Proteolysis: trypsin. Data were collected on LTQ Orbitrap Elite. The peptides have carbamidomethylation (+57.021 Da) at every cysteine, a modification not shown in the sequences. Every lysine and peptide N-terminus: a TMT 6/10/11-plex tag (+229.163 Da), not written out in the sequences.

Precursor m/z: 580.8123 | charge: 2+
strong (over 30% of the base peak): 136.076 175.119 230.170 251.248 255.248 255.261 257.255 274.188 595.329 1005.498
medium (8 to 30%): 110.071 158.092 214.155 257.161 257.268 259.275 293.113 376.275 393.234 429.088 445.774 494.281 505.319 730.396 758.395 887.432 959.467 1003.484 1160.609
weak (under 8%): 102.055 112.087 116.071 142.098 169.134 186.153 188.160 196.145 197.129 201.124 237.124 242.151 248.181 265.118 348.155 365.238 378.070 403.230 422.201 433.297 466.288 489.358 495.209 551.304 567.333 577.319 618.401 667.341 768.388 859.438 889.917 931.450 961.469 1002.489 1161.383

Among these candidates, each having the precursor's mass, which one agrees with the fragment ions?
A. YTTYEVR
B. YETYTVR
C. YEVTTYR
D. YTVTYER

Answer: A

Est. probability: 98%
Peak assignments: imm Y 136.08, whole tag 230.17, y1 175.12, y2 274.19, b3 595.33, precursor 1160.61, b5 887.43, b4 758.40, b1 393.23, a4 730.40, y1-17 158.09, b2 494.28, y2-17 257.16, a5 859.44, a1 365.24, b3-18 577.32, imm E 102.06, y5 667.34, internal-TTYE 495.21, a3 567.33, y3 403.23, a2 466.29, imm R-17 112.09, y6 768.39